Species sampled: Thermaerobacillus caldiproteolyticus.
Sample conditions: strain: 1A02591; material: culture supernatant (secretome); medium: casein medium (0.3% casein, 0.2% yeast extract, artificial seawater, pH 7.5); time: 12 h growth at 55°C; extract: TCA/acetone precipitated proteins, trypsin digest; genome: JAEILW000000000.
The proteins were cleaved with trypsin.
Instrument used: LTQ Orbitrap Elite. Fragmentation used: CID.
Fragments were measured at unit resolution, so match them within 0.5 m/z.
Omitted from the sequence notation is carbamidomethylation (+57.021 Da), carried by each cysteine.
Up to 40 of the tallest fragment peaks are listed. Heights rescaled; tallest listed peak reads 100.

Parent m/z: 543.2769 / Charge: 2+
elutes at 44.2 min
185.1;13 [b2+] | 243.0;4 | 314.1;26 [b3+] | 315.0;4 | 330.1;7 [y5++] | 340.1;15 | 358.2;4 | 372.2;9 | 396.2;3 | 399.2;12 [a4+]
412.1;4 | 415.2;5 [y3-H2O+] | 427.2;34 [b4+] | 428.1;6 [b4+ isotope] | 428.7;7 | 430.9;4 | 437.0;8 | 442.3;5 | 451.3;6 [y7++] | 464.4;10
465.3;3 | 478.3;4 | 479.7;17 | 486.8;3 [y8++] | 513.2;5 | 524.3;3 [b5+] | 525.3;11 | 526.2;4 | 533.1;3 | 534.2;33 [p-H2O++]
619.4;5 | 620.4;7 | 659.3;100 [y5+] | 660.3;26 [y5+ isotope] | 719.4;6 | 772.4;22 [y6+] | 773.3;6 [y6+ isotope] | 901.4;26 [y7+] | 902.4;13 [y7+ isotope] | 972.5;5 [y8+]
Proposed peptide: IAELPEEER (confidence 0.99)
PTMs: none | Formula: C46H76N12O18 | Cleavages seen: 5 of 8 | Measured neutral mass: 1084.539 Da | Residues whose order the peaks leave open: E6-R9